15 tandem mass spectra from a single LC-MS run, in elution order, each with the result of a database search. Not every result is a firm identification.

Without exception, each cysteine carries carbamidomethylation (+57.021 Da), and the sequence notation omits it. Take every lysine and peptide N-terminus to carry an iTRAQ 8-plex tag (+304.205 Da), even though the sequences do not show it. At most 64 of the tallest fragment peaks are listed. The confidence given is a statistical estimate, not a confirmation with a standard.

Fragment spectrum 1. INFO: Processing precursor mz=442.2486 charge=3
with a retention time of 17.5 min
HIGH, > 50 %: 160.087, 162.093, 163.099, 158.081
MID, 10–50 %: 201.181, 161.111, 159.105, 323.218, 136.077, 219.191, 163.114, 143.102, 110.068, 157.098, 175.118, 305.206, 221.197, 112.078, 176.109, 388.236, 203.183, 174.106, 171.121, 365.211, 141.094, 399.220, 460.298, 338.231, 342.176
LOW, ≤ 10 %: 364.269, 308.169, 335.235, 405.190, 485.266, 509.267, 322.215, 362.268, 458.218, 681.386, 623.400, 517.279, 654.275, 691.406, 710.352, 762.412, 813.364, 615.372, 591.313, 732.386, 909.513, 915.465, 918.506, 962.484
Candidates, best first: not identified

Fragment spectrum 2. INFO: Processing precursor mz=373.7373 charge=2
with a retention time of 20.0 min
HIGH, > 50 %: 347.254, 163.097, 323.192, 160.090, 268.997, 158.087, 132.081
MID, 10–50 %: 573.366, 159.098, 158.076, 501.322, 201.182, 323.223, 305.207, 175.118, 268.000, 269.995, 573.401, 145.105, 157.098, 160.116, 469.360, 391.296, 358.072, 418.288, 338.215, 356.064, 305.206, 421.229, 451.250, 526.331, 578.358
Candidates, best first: no confident match

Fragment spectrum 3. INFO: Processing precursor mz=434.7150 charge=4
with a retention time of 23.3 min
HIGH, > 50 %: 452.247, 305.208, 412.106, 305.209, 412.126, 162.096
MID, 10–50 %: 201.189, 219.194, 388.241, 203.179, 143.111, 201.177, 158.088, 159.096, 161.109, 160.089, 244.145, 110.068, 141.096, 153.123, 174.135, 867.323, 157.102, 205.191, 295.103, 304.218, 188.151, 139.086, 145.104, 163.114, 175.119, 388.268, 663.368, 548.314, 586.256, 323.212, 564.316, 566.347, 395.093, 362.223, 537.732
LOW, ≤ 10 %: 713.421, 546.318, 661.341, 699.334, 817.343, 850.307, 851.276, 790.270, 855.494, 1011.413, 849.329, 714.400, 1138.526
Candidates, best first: unknown

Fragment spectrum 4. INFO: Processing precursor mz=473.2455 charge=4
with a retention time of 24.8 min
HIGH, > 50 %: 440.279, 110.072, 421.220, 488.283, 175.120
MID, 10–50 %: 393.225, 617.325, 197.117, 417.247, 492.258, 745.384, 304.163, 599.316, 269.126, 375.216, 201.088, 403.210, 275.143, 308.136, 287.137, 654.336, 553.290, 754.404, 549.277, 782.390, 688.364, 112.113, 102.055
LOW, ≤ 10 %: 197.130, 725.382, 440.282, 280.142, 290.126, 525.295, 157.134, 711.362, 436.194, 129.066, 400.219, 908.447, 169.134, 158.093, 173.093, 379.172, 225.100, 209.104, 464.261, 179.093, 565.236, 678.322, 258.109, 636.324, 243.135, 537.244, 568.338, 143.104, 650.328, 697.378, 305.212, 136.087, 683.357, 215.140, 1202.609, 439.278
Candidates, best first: unassigned

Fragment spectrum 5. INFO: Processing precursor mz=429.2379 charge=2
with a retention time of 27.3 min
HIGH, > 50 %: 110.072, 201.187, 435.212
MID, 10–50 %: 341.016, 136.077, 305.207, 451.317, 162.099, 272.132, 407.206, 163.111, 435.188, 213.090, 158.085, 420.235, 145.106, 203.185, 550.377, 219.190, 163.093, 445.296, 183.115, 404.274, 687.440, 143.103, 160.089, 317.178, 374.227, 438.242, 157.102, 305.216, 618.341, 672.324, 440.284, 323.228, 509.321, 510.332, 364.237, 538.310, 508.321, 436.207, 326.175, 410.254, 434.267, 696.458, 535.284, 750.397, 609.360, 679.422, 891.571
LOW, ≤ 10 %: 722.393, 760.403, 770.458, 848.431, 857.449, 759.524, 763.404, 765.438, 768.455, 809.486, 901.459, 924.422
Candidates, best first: unidentified

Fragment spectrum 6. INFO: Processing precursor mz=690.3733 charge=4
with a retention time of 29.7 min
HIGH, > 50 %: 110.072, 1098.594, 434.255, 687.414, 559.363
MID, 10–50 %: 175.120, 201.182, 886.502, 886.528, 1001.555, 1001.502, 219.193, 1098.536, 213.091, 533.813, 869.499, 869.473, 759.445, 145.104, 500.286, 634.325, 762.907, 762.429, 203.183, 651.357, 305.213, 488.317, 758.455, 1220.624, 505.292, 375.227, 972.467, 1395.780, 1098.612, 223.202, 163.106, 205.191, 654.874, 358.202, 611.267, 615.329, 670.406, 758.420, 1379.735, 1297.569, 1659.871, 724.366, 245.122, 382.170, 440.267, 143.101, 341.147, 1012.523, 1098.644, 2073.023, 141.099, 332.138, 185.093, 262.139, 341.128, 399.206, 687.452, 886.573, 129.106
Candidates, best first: no reliable match

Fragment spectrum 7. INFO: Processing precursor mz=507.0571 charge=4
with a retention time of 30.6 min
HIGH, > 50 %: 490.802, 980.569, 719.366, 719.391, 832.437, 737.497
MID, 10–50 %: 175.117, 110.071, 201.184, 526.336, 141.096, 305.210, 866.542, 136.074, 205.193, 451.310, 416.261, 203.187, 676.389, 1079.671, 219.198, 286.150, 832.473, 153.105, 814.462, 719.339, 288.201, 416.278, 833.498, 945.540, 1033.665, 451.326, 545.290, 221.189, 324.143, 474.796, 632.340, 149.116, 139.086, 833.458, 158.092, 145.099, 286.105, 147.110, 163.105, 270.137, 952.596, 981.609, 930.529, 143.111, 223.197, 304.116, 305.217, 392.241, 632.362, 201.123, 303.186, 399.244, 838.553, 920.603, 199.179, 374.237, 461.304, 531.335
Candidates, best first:
  SSRPTIVKLMER (0.40)
Peak identities: 490.802: y5^2+, 980.569: y5, 175.117: y1, 305.210: intact tag, 1079.671: y6, 286.150: y2-H2O, 833.458: b5, 158.092: y1-NH3, 392.241: b1, 531.335: y6-H2O^2+

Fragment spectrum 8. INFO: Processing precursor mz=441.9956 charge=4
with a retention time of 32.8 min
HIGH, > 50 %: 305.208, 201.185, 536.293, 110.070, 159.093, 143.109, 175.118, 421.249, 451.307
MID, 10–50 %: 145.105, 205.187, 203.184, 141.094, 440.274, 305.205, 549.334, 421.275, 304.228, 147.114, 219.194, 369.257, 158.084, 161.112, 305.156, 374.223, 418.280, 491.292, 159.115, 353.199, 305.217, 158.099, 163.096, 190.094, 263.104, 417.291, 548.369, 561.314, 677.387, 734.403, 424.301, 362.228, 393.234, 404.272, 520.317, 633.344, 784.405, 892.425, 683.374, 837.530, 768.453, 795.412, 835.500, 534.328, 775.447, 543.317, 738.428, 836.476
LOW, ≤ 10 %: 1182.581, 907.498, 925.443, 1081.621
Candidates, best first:
  KEDTFDVFR (0.50)
Peak identities: 305.208: intact tag, 536.293: y4, 175.118: y1, 421.249: y3, 369.257: b1^2+, 305.156: y2-NH3, 491.292: b3^2+, 784.405: y6

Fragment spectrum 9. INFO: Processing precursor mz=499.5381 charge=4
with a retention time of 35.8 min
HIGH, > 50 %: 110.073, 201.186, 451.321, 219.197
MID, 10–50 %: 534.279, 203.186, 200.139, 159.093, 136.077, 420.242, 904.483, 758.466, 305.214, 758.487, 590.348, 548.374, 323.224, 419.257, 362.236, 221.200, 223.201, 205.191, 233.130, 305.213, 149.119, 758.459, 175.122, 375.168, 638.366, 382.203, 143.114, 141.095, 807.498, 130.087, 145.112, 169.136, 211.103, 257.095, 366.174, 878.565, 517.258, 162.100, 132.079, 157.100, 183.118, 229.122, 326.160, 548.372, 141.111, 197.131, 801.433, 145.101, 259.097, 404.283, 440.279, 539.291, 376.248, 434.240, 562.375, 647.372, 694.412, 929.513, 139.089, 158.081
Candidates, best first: unassigned

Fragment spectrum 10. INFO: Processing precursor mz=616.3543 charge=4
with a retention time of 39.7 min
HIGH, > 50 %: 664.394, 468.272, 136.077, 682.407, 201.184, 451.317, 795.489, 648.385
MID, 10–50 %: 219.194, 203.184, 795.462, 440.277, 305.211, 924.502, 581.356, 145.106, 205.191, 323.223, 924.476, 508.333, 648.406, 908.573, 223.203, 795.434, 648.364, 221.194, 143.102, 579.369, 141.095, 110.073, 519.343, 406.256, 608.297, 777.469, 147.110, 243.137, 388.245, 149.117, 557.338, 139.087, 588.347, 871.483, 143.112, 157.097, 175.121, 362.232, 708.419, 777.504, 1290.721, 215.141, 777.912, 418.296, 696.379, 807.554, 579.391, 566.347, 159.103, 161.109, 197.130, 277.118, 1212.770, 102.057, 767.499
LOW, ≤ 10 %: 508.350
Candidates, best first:
  TLEFELEALNDKK (0.55)
Peak identities: 451.317: y1, 648.385: b3, 795.462: b4, 305.211: intact tag, 924.502: b5, 519.343: b2, 406.256: b1

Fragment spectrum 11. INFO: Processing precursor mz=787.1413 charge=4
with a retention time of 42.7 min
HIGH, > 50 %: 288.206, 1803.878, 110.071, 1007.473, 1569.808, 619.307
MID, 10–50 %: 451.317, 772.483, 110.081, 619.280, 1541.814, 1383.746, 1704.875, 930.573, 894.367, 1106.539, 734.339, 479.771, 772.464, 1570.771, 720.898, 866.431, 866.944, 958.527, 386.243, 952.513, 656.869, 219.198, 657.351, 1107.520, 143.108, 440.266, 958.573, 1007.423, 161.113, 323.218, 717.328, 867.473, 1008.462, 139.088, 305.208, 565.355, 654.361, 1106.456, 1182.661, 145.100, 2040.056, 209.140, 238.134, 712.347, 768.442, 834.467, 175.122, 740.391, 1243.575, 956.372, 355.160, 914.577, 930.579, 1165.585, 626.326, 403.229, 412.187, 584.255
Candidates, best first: unassigned

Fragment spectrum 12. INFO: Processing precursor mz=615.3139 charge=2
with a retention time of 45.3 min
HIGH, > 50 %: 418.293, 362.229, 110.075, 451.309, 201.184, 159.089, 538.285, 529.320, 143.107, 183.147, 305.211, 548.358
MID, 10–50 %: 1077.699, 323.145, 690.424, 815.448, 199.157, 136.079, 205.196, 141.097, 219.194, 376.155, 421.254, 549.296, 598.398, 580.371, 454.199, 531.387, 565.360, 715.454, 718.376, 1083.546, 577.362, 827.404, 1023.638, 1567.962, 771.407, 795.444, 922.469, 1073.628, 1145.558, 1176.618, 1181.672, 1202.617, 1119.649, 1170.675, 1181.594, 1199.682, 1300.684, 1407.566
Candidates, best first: unassigned

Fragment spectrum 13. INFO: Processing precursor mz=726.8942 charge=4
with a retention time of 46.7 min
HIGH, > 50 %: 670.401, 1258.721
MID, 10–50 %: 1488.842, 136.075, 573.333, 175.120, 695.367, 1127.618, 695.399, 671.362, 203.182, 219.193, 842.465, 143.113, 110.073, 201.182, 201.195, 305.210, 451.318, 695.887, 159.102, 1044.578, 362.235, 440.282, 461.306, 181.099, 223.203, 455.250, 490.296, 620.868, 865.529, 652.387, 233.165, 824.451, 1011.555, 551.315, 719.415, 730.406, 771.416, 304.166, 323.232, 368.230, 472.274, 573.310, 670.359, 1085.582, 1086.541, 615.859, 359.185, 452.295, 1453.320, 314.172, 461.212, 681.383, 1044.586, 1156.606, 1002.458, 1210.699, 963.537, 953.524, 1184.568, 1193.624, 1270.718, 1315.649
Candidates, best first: unknown

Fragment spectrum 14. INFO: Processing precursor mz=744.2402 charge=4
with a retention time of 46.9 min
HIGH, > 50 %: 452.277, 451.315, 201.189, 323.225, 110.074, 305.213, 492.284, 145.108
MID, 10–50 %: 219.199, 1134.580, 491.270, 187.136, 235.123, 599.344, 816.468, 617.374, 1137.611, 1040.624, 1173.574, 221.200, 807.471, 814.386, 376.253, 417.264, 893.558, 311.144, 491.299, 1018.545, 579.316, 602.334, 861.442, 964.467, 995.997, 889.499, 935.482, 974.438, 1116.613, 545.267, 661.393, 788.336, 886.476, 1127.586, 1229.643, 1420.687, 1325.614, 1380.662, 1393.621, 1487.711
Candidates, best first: not identified

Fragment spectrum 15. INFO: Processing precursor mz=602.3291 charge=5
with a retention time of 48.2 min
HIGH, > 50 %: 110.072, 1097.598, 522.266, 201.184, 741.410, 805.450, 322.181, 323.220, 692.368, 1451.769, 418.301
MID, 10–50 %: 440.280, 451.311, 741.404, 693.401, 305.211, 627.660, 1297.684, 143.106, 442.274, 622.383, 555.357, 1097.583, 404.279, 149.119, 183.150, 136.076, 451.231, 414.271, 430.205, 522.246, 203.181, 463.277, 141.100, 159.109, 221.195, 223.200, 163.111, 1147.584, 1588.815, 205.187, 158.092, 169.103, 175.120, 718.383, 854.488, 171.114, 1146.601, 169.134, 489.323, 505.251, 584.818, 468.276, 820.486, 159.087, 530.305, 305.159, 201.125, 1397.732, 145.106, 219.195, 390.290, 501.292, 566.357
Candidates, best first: unknown

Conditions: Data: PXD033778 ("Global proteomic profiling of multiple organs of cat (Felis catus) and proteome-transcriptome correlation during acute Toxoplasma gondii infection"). Taxonomy: Felis catus. Sample details: time: 7 days post-infection. Digestion: trypsin. Measurements were performed with TripleTOF 5600 as the instrument.